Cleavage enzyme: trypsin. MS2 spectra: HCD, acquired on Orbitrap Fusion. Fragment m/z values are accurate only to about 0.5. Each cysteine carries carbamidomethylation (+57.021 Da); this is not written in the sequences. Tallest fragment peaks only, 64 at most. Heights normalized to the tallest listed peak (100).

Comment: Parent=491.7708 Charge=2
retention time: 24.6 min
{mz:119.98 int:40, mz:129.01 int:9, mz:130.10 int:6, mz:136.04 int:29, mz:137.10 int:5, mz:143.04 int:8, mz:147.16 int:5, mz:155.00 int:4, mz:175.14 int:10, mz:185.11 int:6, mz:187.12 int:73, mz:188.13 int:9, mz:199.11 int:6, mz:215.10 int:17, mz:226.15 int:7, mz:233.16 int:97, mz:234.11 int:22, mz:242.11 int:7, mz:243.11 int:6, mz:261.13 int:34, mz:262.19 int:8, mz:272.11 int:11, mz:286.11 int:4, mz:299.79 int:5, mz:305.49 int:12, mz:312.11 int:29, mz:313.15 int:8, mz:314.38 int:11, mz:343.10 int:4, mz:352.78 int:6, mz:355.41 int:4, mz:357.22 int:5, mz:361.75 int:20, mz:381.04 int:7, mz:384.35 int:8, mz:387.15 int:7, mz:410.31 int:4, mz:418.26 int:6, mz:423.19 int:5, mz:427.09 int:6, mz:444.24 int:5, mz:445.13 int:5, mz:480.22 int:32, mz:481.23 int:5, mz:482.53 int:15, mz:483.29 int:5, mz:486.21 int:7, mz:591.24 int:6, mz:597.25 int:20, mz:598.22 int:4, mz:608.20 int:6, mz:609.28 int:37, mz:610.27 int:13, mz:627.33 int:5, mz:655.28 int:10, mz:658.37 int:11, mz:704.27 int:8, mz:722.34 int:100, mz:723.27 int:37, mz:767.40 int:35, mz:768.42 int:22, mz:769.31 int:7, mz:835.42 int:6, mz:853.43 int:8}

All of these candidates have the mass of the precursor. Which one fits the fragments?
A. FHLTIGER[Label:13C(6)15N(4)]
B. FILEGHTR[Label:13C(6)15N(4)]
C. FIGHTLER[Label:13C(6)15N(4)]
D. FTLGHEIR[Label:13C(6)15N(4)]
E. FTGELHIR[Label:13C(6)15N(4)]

B (FILEGHTR[Label:13C(6)15N(4)]). Matching the b and y ions to the spectrum gives 5 for A, 11 for B, 8 for C, 6 for D and 4 for E.

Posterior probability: 99%
Peak identities: 185.11 -> y1; 233.16 -> a2; 261.13 -> b2; 286.11 -> y2; 305.49 -> y5(2+); 361.75 -> y6(2+); 418.26 -> y7(2+); 423.19 -> y3; 480.22 -> y4; 481.23 -> y4 13C; 482.53 -> prec-H2O(2+); 591.24 -> y5-H2O; 609.28 -> y5; 610.27 -> y5 13C; 704.27 -> y6-H2O; 722.34 -> y6; 723.27 -> y6 13C; 835.42 -> y7